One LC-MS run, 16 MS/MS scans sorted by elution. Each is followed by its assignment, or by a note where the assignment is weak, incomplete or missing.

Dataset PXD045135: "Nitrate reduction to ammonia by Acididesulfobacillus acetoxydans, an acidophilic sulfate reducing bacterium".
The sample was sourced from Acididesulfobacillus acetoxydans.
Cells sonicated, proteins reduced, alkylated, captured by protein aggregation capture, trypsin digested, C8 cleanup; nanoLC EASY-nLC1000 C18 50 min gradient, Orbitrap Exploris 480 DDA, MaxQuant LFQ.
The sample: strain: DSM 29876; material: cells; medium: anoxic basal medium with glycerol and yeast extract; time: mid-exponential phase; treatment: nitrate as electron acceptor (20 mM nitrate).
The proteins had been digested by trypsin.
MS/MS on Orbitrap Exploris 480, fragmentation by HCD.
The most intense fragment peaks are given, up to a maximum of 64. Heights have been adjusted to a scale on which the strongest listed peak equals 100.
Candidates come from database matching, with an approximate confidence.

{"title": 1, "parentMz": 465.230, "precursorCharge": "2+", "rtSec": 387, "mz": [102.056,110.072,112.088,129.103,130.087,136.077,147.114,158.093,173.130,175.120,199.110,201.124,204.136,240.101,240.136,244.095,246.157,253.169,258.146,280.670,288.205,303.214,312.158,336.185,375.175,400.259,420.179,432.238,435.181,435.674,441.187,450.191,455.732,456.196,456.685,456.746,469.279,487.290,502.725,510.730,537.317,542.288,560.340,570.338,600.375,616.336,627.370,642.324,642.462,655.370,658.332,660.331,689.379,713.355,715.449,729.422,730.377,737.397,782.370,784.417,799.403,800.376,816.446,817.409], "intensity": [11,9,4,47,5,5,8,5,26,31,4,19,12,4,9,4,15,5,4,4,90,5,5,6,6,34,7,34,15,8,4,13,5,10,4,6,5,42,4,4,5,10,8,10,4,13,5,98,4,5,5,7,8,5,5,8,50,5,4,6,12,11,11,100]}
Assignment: [-17.0265]-QEEKWAR (prob. 0.90)
Formula: C41H60N12O13 | Theoretical neutral mass: 928.4403 Da
Fragment matches: imm. E at 102.056 | imm. R-NH3 at 112.088 | y1-NH3 at 158.093 | y1 at 175.120 | y2 at 246.157 | y4^2 at 280.670 | y5-H2O^2 at 336.185 | y3 at 432.238 | y4 at 560.340 | y5 at 689.379

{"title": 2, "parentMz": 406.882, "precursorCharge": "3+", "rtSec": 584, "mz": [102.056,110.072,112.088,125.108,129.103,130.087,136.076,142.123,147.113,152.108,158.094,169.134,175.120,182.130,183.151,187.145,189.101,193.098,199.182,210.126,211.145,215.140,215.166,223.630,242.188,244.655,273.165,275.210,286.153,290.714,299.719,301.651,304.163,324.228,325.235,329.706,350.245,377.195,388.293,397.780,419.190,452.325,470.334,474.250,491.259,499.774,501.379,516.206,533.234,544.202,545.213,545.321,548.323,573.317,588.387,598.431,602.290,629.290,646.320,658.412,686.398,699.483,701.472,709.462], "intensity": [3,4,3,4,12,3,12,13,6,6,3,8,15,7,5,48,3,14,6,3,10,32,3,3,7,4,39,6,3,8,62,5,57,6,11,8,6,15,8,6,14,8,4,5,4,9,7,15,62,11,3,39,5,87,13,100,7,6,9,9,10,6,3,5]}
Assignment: GYRPVINDER (prob. 0.99)
Formula: C52H83N17O17 | Theoretical neutral mass: 1217.6153 Da
Fragment matches: imm. E at 102.056 | imm. R-NH3 at 112.088 | imm. Y at 136.076 | y1-NH3 at 158.094 | y1 at 175.120 | b3^2 at 189.101 | a2 at 193.098 | y2-H2O at 286.153 | y2 at 304.163 | b3 at 377.195 | y3 at 419.190 | b4 at 474.250 | y8-NH3^2 at 491.259 | y8^2 at 499.774 | y4-NH3 at 516.206 | y4 at 533.234 | a5 at 545.321 | b5 at 573.317 | y5-NH3 at 629.290 | y5 at 646.320 | b6 at 686.398

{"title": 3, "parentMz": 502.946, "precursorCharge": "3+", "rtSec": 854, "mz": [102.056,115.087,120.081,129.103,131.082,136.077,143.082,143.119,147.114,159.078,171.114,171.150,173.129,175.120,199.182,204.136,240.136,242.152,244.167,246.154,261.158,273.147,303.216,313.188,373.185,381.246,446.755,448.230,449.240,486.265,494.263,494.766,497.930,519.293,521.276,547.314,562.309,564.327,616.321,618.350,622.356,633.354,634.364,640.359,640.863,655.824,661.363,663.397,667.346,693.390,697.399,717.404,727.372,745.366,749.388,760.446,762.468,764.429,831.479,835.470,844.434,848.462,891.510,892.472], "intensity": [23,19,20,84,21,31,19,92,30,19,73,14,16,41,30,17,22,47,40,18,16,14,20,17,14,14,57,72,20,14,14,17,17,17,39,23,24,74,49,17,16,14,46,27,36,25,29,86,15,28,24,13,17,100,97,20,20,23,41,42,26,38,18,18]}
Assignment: RQYPAEVVNFRK (prob. 0.99)
Formula: C68H107N21O18 | Theoretical neutral mass: 1505.8103 Da
Fragment matches: imm. E at 102.056 | imm. F at 120.081 | y1-H2O at 129.103 | imm. Y at 136.077 | y1 at 147.114 | b4^2 at 273.147 | y2 at 303.216 | b6^2 at 373.185 | b3 at 448.230 | y4 at 564.327 | b5 at 616.321 | y5 at 663.397 | y11-NH3^2 at 667.346 | b6 at 745.366 | y6 at 762.468 | b7 at 844.434 | y7 at 891.510
Likely co-fragmented peptide: AVAAAGYKVVG (2+), giving b2 at 171.114 | b3 at 242.152 | b4 at 313.188 | y6 at 622.356 | y8 at 764.429 | b9 at 831.479 | y9 at 835.470

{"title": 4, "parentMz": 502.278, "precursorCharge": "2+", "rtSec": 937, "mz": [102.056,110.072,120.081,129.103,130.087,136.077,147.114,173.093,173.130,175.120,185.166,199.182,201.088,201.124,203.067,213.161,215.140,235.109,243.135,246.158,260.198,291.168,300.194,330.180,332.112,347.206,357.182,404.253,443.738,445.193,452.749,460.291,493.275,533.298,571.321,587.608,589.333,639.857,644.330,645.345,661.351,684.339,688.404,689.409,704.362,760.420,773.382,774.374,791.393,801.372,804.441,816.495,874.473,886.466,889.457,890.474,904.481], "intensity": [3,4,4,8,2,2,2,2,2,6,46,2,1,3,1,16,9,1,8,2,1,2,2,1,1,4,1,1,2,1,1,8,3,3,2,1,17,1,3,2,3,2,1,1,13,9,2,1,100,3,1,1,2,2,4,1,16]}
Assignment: VLSDELTAR (prob. 0.99)
Formula: C42H74N12O16 | Theoretical neutral mass: 1002.5346 Da
Fragment matches: imm. E at 102.056 | internal TA at 173.093 | internal LS-CO at 173.130 | y1 at 175.120 | a2 at 185.166 | internal LS at 201.124 | internal SD at 203.067 | b2 at 213.161 | internal LT at 215.140 | internal EL at 243.135 | y2 at 246.158 | b3 at 300.194 | y3-NH3 at 330.180 | internal SDE at 332.112 | y3 at 347.206 | y8-H2O^2 at 443.738 | internal LSDE at 445.193 | y4 at 460.291 | p-H2O^2 at 493.275 | y5-H2O at 571.321 | y5 at 589.333 | y6 at 704.362 | y7-H2O at 773.382 | y7-NH3 at 774.374 | y7 at 791.393 | y8-H2O at 886.466 | y8 at 904.481

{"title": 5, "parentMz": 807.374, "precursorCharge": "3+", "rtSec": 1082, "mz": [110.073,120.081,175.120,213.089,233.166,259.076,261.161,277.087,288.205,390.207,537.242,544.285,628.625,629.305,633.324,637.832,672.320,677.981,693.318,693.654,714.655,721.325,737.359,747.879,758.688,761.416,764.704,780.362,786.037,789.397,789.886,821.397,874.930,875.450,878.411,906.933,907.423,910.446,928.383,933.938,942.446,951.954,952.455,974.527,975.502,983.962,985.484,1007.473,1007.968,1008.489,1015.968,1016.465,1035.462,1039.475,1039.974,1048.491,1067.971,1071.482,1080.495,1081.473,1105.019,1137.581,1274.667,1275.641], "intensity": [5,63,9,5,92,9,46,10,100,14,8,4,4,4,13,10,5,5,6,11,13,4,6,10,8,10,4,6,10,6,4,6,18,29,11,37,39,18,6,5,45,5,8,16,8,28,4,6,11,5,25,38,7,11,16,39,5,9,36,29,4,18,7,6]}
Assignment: FLEM[+15.9949]AGNM[+15.9949]GYHYVNKTEDIR (prob. 0.99)
Formula: C105H158N28O34S2 | Theoretical neutral mass: 2419.0937 Da
Fragment matches: imm. H at 110.073 | imm. F at 120.081 | y1 at 175.120 | a2 at 233.166 | internal EM[+15.9949]-H2O at 259.076 | b2 at 261.161 | internal EM[+15.9949] at 277.087 | y2 at 288.205 | b3 at 390.207 | b4 at 537.242 | y10-NH3^2 at 629.305 | y5 at 633.324 | y10^2 at 637.832 | y12^2 at 747.879 | y6 at 761.416 | y13-CH4SO^2 at 789.397 | y13^2 at 821.397 | y15-CH4SO^2 at 874.930 | y7 at 875.450 | y14^2 at 878.411 | y15^2 at 906.933 | y16-CH4SO^2 at 910.446 | y16-NH3^2 at 933.938 | y16^2 at 942.446 | y8 at 974.527 | y17-CH4SO^2 at 983.962 | y17^2 at 1015.968 | y17^2 M+1 at 1016.465 | y18-CH4SO^2 at 1048.491 | y18-H2O^2 at 1071.482 | y18^2 at 1080.495 | y9 at 1137.581 | y10 at 1274.667

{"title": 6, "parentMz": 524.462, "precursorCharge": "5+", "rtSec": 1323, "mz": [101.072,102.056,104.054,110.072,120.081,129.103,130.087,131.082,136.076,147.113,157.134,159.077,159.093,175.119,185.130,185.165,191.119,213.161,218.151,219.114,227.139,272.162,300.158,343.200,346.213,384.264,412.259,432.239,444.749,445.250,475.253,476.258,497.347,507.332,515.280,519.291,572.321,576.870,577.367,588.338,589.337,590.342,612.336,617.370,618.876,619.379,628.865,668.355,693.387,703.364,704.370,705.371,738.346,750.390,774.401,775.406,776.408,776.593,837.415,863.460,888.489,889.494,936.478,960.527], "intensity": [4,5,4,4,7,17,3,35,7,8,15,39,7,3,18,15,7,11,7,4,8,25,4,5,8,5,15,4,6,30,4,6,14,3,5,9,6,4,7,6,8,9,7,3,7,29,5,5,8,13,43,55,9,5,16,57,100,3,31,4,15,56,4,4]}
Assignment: EKFSEKNESGMQWADQHVIGVAK (prob. 0.60); none of these (prob. 0.40)
Fragment matches: imm. Q at 101.072 | a1 at 102.056 | imm. M at 104.054 | imm. H at 110.072 | imm. F at 120.081 | y1-H2O at 129.103 | y1-NH3 at 130.087 | y1 at 147.113 | imm. W at 159.093 | y2 at 218.151 | y9-NH3^2 at 475.253 | y10^2 at 519.291 | y11^2 at 612.336
Likely co-fragmented peptide: SALADLEGAAK (2+), giving b2 at 159.077 | b3 at 272.162 | b4 at 343.200 | y6 at 588.338 | y7 at 703.364 | y8 at 774.401

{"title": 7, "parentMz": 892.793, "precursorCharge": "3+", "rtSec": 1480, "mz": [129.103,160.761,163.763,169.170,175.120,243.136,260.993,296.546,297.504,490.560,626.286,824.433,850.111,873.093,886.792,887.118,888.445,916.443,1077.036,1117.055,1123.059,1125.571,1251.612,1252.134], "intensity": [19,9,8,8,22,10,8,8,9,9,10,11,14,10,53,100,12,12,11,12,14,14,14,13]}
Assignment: ELALSEEERTVYARLPEEEKER (prob. 0.90)
Formula: C114H186N32O42 | Theoretical neutral mass: 2675.3402 Da
Fragment matches: y1 at 175.120 | b2 at 243.136 | b14^2 at 824.433 | p-H2O^3 at 886.792 | p-NH3^3 at 887.118 | y7 at 916.443 | y18-NH3^2 at 1117.055 | b19^2 at 1123.059 | y18^2 at 1125.571

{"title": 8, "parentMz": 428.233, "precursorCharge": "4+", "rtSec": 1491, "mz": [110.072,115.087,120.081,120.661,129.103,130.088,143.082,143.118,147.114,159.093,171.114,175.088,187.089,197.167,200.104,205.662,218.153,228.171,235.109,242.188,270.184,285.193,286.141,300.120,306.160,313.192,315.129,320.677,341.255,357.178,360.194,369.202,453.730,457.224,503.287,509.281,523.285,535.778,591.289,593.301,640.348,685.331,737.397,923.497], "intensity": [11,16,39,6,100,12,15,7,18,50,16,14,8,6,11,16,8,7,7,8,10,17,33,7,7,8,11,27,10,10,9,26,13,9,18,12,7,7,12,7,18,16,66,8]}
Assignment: VKLPSDFWPHGEVAK (prob. 0.99)
Formula: C81H120N20O21 | Theoretical neutral mass: 1708.8937 Da
Fragment matches: imm. H at 110.072 | imm. F at 120.081 | y1-H2O at 129.103 | y1-NH3 at 130.088 | internal VA-CO at 143.118 | y1 at 147.114 | imm. W at 159.093 | internal VA at 171.114 | y2 at 218.153 | b2 at 228.171 | internal KL at 242.188 | internal GEV at 286.141 | internal PSD at 300.120 | y6^2 at 320.677 | b3 at 341.255 | internal GEVA at 357.178 | y7-H2O^2 at 360.194 | y7^2 at 369.202 | y8-NH3^2 at 453.730 | y12^3 at 457.224 | y5 at 503.287 | b9^2 at 535.778 | internal PHGEVA at 591.289 | y6 at 640.348 | y12^2 at 685.331 | y7 at 737.397

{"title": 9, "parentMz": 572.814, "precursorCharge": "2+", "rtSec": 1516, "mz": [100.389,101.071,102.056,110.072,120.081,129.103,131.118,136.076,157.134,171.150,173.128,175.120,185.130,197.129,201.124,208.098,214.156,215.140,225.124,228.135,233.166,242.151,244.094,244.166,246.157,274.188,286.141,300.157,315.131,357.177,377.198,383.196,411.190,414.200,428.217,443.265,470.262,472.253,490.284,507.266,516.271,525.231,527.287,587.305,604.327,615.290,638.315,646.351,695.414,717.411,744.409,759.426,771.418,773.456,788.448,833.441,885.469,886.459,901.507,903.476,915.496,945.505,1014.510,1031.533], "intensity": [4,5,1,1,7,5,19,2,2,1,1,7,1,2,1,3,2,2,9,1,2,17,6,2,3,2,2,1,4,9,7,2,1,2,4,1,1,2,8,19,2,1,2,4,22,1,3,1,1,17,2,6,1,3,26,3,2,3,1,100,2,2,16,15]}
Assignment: IQDALNLMAR (prob. 0.99)
Formula: C48H85N15O15S | Theoretical neutral mass: 1143.6070 Da
Fragment matches: imm. Q at 101.071 | internal AL-CO at 157.134 | y1 at 175.120 | internal AL at 185.130 | a2 at 214.156 | b2-NH3 at 225.124 | internal LN at 228.135 | b2 at 242.151 | internal QD at 244.094 | y2 at 246.157 | internal DAL at 300.157 | internal QDA at 315.131 | b3 at 357.177 | y3 at 377.198 | b4-NH3 at 411.190 | internal DALN at 414.200 | b4 at 428.217 | y4 at 490.284 | y9-H2O^2 at 507.266 | y9^2 at 516.271 | y5-NH3 at 587.305 | y5 at 604.327 | b6-NH3 at 638.315 | y6 at 717.411 | y7-NH3 at 771.418 | y7 at 788.448 | y8-H2O at 885.469 | y8 at 903.476 | y9-NH3 at 1014.510 | y9 at 1031.533

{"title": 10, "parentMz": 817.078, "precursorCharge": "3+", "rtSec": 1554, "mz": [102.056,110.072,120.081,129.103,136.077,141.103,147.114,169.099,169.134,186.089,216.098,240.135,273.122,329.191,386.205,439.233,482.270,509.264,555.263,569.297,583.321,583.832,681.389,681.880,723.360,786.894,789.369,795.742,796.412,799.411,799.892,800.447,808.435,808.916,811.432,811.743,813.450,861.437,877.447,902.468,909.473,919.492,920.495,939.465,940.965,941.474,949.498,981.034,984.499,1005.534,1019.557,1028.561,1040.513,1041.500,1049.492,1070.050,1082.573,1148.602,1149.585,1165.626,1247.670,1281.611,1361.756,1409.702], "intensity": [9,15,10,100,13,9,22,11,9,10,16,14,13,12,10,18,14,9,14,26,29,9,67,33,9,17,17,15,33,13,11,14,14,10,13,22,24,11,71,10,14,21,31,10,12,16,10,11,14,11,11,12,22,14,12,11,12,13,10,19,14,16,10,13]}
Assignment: [-17.0265]-QLKESPWASAAEKYPVGSM[+15.9949]VSGK (prob. 0.90)
Formula: C109H169N27O35S | Theoretical neutral mass: 2448.1995 Da
Fragment matches: imm. E at 102.056 | y1-H2O at 129.103 | imm. Y at 136.077 | y1 at 147.114 | y9^2 at 439.233 | b4 at 482.270 | b5 at 569.297 | b14^2 at 786.894 | p-CH4SO^3 at 795.742 | y16^2 at 799.411 | y9-CH4SO at 813.450 | y9 at 877.447 | y18^2 at 940.965 | y18^2 M+1 at 941.474 | y19^2 at 984.499 | y10 at 1040.513 | b12 at 1281.611 | b13 at 1409.702

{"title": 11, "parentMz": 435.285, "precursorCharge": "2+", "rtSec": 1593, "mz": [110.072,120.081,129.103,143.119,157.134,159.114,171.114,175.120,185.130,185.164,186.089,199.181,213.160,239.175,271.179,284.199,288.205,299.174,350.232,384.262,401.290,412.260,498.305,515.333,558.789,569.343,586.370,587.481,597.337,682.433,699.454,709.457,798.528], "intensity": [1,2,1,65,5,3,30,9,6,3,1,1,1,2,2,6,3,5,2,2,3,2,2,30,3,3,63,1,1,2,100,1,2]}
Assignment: AVLANLLR (prob. 0.99)
Formula: C39H72N12O10 | Theoretical neutral mass: 868.5494 Da
Fragment matches: a2 at 143.119 | internal LA-CO at 157.134 | b2 at 171.114 | y1 at 175.120 | internal LA at 185.130 | internal VL-CO at 185.164 | internal AN at 186.089 | internal VL at 213.160 | y2-NH3 at 271.179 | b3 at 284.199 | y2 at 288.205 | internal LAN at 299.174 | y6^2 at 350.232 | y3-NH3 at 384.262 | y3 at 401.290 | internal LANL at 412.260 | y4-NH3 at 498.305 | y4 at 515.333 | y5-NH3 at 569.343 | y5 at 586.370 | y6-NH3 at 682.433 | y6 at 699.454 | y7 at 798.528

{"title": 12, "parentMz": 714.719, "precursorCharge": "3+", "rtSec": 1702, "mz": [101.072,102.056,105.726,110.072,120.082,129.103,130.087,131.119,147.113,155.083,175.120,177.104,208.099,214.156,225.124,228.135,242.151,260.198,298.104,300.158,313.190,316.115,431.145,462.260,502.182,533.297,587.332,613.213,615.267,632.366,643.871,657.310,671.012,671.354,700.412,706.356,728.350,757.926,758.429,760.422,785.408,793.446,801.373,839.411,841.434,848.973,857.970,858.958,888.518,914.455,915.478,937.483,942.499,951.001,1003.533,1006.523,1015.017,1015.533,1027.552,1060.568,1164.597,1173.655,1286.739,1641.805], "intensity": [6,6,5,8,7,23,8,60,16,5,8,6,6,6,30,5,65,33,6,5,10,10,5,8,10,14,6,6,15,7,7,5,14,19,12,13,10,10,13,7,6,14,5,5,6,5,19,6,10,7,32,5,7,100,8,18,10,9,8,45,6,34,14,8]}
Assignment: LQADEADLLLGDKQVASDLK (prob. 0.99)
Formula: C92H156N24O34 | Theoretical neutral mass: 2141.1216 Da
Fragment matches: imm. Q at 101.072 | imm. E at 102.056 | y1-H2O at 129.103 | y1-NH3 at 130.087 | y1 at 147.113 | a2 at 214.156 | b2-NH3 at 225.124 | internal QV at 228.135 | b2 at 242.151 | y2 at 260.198 | internal ADE-H2O at 298.104 | internal ADL at 300.158 | b3 at 313.190 | internal ADE at 316.115 | internal DEAD at 431.145 | y4 at 462.260 | y5 at 533.297 | y11^2 at 587.332 | y6 at 632.366 | y12^2 at 643.871 | y13^2 at 700.412 | y14^2 at 757.926 | y14^2 M+1 at 758.429 | y7 at 760.422 | y15^2 at 793.446 | y16-H2O^2 at 848.973 | y16^2 at 857.970 | y8 at 888.518 | y17^2 at 915.478 | y18-NH3^2 at 942.499 | y18^2 at 951.001 | y9 at 1003.533 | y19-NH3^2 at 1006.523 | y19^2 at 1015.017 | y10 at 1060.568 | y11 at 1173.655 | y12 at 1286.739

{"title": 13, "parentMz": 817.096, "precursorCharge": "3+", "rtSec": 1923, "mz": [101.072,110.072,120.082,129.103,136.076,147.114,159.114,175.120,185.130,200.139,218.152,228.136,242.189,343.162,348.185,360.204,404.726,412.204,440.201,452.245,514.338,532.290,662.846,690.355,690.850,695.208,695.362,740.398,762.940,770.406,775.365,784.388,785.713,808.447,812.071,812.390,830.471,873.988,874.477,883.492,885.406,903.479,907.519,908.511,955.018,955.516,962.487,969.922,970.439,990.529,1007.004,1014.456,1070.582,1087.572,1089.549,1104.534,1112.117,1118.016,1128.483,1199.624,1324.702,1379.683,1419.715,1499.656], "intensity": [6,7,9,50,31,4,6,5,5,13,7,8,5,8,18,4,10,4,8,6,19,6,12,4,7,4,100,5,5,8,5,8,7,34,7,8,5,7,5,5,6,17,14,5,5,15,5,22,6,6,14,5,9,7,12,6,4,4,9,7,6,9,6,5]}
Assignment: IKDAVQDIFGYEYVLPTHQGR (prob. 0.99)
Formula: C112H169N29O33 | Theoretical neutral mass: 2448.2438 Da
Fragment matches: imm. Q at 101.072 | imm. H at 110.072 | imm. F at 120.082 | imm. Y at 136.076 | y1 at 175.120 | internal VQ-CO at 200.139 | internal VQ at 228.136 | b2 at 242.189 | internal VQD at 343.162 | y6^2 at 348.185 | y3 at 360.204 | y7^2 at 404.726 | b12^2 at 690.355 | y6 at 695.362 | b7 at 770.406 | y13-NH3^2 at 775.365 | y7 at 808.447 | b8 at 883.492 | y8 at 907.519 | y9 at 1070.582 | b10 at 1087.572 | y19^2 at 1104.534 | y10 at 1199.624 | b12 at 1379.683 | y12 at 1419.715

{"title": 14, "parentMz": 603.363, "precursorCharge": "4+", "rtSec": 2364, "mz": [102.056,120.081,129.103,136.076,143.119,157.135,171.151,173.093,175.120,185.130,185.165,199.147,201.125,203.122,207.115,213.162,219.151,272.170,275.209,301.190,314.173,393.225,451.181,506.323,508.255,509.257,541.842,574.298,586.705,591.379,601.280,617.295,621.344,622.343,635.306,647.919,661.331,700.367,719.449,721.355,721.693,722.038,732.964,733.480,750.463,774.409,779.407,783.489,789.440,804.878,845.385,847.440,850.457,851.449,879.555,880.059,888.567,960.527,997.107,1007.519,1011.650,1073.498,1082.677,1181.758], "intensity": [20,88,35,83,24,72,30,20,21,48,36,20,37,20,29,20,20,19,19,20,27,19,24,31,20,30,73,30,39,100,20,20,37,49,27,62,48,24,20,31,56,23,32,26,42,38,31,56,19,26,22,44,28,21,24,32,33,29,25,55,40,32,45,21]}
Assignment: ALYATDPLTGLIVAGALIRPEKK (prob. 0.90)
Formula: C111H188N28O31 | Theoretical neutral mass: 2409.3995 Da
Fragment matches: imm. E at 102.056 | y1-H2O at 129.103 | imm. Y at 136.076 | a2 at 157.135 | b2 at 185.130 | y2 at 275.209 | y9^2 at 506.323 | y10^2 at 541.842 | y11^2 at 591.379 | b6-H2O at 617.295 | b6 at 635.306 | y12^2 at 647.919 | y15^2 at 783.489 | y17-H2O^2 at 879.555 | y17-NH3^2 at 880.059 | y17^2 at 888.567 | y10 at 1082.677

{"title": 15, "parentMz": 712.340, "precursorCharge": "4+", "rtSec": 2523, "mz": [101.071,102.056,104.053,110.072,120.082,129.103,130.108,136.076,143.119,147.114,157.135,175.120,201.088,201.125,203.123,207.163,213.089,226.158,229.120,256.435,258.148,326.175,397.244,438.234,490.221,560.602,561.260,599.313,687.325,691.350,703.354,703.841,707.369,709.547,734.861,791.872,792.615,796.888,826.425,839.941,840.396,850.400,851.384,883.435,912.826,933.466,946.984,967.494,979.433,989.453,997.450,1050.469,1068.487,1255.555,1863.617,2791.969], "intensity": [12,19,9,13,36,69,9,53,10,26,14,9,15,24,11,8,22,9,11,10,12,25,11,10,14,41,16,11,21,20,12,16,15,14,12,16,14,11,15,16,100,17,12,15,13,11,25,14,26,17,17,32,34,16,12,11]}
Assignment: EASNRFYEAVPDLVEHYMQEYQK (prob. 0.90)
Formula: C127H184N32O41S | Theoretical neutral mass: 2845.3017 Da
Fragment matches: imm. Q at 101.071 | a1 at 102.056 | imm. M at 104.053 | imm. H at 110.072 | imm. F at 120.082 | y1-H2O at 129.103 | y1-H2O M+1 at 130.108 | imm. Y at 136.076 | y1 at 147.114 | b2 at 201.088 | internal DL-CO at 201.125 | internal PD at 213.089 | internal DL at 229.120 | y2-NH3 at 258.148 | internal PDL at 326.175 | y3 at 438.234 | b8-H2O^2 at 490.221 | y13^3 at 560.602 | b6-H2O at 687.325 | internal PDLVEH at 691.350 | y12^2 at 791.872 | y13^2 at 840.396 | b7-H2O at 850.400 | b7-NH3 at 851.384 | b8-H2O at 979.433 | y7 at 989.453 | b8 at 997.450 | b9-H2O at 1050.469 | b9 at 1068.487 | y9 at 1255.555

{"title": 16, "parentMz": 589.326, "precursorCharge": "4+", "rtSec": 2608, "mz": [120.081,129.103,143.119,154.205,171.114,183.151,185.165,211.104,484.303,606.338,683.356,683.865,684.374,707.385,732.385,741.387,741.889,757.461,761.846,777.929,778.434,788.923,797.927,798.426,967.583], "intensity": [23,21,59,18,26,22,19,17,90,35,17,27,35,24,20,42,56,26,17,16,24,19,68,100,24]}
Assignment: SKGKETALTAETFVLATGGFLGR (prob. 0.60); none of these (prob. 0.40)
Fragment matches: imm. F at 120.081 | y6 at 606.338 | y13^2 at 684.374 | y7 at 707.385 | b14^2 at 732.385 | y8 at 778.434 | b15^2 at 788.923 | b8-NH3 at 798.426